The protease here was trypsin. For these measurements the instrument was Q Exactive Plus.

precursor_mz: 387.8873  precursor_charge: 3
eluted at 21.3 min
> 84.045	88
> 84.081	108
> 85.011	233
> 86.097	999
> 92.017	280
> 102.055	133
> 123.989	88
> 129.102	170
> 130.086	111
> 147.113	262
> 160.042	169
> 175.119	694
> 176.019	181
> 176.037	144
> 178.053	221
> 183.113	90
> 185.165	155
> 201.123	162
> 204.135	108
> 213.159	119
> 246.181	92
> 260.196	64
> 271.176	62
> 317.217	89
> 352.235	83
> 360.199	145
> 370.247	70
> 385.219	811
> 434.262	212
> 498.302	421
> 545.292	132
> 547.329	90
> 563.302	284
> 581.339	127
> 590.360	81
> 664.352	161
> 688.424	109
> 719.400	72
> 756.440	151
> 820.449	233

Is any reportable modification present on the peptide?
No.

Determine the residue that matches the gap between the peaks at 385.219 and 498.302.
The gap amounts to 113.083; the matching residue is leucine or isoleucine (L/I) at residue mass 113.084.

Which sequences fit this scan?
RLDITESTVK 99%

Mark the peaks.
imm E-H2O at 84.045, imm K-NH3 at 84.081, imm L/I at 86.097, imm E at 102.055, y1-H2O at 129.102, y1-NH3 at 130.086, y1 at 147.113, TV-H2O internal at 183.113, TV internal at 201.123, y2 at 246.181, b3 at 385.219, y4 at 434.262, b4 at 498.302, y5-H2O at 545.292, y5 at 563.302, b5-H2O at 581.339, y6 at 664.352

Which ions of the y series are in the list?
y1, y2, y4, y5 and y6.

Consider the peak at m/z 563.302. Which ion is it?
At m/z 563.302: y5, corresponding to the last 5 residues (ESTVK), charge 1+.